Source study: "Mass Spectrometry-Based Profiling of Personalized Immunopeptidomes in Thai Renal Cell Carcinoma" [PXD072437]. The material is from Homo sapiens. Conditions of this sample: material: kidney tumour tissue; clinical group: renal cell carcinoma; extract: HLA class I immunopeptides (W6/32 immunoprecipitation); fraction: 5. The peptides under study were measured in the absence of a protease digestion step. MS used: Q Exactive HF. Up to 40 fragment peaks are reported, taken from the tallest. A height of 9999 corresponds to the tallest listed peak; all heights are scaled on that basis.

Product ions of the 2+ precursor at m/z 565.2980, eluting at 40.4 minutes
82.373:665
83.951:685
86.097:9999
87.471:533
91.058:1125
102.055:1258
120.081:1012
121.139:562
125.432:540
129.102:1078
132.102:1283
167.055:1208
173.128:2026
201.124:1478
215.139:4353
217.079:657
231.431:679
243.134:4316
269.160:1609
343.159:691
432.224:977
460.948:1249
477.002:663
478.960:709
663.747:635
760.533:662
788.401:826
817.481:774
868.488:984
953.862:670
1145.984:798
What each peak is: y1 (132.102) | y2 (269.160) | y3 (432.224) | b2 (243.134) | a2 (215.139) | int. VDQ (343.159) | immonium L/I (86.097) | immonium E (102.055)
Possible identities:
#1 IEVDQIYHL 0.99
Modifications: none
Monoisotopic mass: 1128.5815 Da
Precursor error: -0.1 ppm
Backbone bonds with an ion: 4 of 8
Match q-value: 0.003
Stretches of unproven order: I1-E2, V3-I6